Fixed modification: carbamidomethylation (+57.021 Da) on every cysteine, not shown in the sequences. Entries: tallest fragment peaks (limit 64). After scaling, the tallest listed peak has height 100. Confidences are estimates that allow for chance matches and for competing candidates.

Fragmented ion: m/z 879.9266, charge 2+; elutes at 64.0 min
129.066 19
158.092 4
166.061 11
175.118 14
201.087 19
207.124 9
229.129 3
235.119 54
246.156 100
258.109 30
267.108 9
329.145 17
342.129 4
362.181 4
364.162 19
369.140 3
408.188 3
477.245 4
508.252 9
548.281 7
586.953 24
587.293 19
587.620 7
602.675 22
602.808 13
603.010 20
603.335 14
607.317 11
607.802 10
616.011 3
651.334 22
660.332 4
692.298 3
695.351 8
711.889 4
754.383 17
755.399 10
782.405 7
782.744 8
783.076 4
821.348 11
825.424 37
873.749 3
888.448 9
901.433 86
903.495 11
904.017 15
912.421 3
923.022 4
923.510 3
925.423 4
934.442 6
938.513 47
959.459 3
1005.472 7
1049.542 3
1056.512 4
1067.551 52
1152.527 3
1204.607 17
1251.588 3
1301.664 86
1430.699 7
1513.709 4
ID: no reliable match
Measured neutral mass: 1757.839 Da

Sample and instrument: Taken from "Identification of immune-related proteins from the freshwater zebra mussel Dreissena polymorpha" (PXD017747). Derived from Dreissena polymorpha. Protease: trypsin. MS used: Q Exactive HF.